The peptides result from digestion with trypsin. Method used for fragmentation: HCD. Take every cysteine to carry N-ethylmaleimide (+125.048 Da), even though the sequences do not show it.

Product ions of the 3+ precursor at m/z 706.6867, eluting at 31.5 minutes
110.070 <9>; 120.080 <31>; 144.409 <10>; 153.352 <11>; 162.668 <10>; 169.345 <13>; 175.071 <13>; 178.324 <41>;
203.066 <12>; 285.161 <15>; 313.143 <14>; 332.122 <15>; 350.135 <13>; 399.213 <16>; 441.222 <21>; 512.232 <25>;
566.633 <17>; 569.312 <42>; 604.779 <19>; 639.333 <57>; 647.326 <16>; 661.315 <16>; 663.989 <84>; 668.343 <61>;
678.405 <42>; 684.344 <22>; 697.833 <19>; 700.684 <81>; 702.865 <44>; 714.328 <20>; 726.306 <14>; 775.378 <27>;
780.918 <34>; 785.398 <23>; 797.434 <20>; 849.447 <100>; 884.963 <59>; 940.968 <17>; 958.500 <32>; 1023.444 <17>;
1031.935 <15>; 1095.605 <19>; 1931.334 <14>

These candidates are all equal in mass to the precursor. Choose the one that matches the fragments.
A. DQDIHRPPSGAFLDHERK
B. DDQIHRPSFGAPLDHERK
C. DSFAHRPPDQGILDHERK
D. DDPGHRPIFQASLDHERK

C, namely DSFAHRPPDQGILDHERK.

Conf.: very strong
Peaks accounted for:
  569.31 y4
  285.16 y4++
  684.34 y5
  797.43 y6
  399.21 y6++
  1095.61 y9
  702.87 y12++
  780.92 y13++
  849.45 y14++
  884.96 y15++
  958.50 y16++
  639.33 y16+++
  668.34 y17+++
  203.07 b2
  350.14 b3
  714.33 b6
  512.23 b9++
  604.78 b11++
  661.32 b12++
  775.38 b14++
  332.12 b3-H2O
  175.07 a2
  700.68 prec-H2O+++
  110.07 H immonium
  120.08 F immonium